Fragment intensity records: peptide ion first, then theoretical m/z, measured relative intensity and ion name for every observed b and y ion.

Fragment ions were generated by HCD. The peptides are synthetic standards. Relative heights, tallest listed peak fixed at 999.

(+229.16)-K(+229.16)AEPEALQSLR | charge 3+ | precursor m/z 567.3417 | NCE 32
175.119 230 y1+
288.203 20 y2+
294.218 100 b1++
329.736 90 b2++
375.235 30 y3+
394.258 999 b3++
442.784 40 b4++
457.259 80 y8++
503.294 40 y4+
507.305 190 b5++
542.824 260 b6++
587.428 20 b1+
599.366 210 b7++
616.378 40 y5+
663.395 160 b8++
687.415 100 y6+
706.911 140 b9++
763.453 50 b10++
787.508 50 b3+
816.457 30 y7+
913.510 340 y8+
1042.553 20 y9+
1113.590 40 y10+

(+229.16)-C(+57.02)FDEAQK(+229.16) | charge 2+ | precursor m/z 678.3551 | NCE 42
376.276 679 y1+
390.201 789 b1+
504.334 340 y2+
537.269 160 b2+
575.371 460 y3+
652.296 999 b3+
704.414 380 y4+
781.339 519 b4+
819.441 140 y5+
852.376 260 b5+
966.509 150 y6+
980.435 150 b6+

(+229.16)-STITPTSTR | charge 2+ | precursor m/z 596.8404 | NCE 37
175.119 999 y1+
276.167 60 y2+
317.202 260 b1+
418.250 340 b2+
531.334 450 b3+
561.299 280 y5+
632.382 889 b4+
662.347 220 y6+
775.431 160 y7+
830.482 240 b6+
876.479 250 y8+

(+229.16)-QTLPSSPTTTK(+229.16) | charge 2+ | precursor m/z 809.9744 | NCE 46
358.229 999 b1+
376.276 280 y1+
459.276 829 b2+
477.323 190 y2+
572.361 250 b3+
578.371 140 y3+
669.413 20 b4+
679.419 50 y4+
756.445 40 b5+
776.472 190 y5+
843.477 20 b6+
863.504 50 y6+
950.536 30 y7+
1047.588 70 y8+

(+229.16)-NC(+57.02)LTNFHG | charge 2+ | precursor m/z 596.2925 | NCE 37
213.098 719 y2+
344.213 100 b1+
360.167 60 y3+
474.210 20 y4+
504.244 320 b2+
558.777 20 b7++
575.257 20 y5+
617.328 270 b3+
718.376 310 b4+
832.418 999 b5+
979.487 310 b6+

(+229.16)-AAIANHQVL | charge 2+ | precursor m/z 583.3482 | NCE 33
132.102 40 y1+
301.207 20 b1+
372.244 20 b2+
404.237 320 b6++
468.267 999 b7++
485.328 40 b3+
496.288 20 y4+
517.801 270 b8++
556.366 80 b4+
670.409 320 b5+
807.467 120 b6+

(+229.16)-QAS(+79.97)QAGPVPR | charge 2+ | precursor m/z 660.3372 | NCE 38
175.119 859 y1+
272.172 869 y2+
358.229 999 b1+
429.266 410 b2+
468.293 240 y4+
525.314 559 y5+
596.352 400 y6+
724.410 410 y7+
795.360 100 b5+
852.381 160 b6+
891.408 30 y8+

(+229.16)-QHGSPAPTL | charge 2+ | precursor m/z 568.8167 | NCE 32
233.150 150 y2+
320.174 220 b4++
330.202 849 y3+
358.229 60 b1+
368.701 110 b5++
401.239 20 y4+
404.219 559 b6++
452.746 70 b7++
495.288 120 b2+
498.292 100 y5+
503.269 90 b8++
552.309 100 b3+
585.324 10 y6+
639.341 390 b4+
736.394 20 b5+
807.431 999 b6+

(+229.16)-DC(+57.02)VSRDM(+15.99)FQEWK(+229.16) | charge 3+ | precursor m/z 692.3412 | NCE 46
345.197 639 b1+
346.202 50 y3++
376.276 999 y1+
424.218 150 b5++
481.732 300 b6++
505.228 789 b2+
562.355 669 y2+
604.296 619 b3+
691.328 240 b4+
691.398 140 y3+
819.456 120 y4+
847.429 70 b5+
962.456 90 b6+
966.525 80 y5+
1699.741 50 b11+

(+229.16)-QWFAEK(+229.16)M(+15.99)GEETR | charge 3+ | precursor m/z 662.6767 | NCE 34
120.081 30 immonium F
175.119 280 y1+
276.167 999 y2+
358.229 350 b1+
405.209 140 y3+
534.252 20 y4+
544.308 130 b2+
548.287 70 y7++
591.273 80 y5+
624.861 240 b6++
648.327 60 y9++
691.377 90 b3+
698.378 50 b7++
721.861 30 y10++
726.889 20 b8++
762.414 70 b4+
791.410 70 b9++
814.901 80 y11++
855.932 200 b10++
891.456 100 b5+
906.456 70 b11++

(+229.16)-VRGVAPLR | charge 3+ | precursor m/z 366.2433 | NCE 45
175.119 999 y1+
193.132 60 y3++
243.174 110 b2++
271.684 170 b3++
288.203 130 y2+
321.218 100 b4++
329.239 150 b1+
356.737 70 b5++
385.256 160 y3+
456.293 120 y4+
542.361 30 b3+
612.383 90 y6+
641.430 60 b4+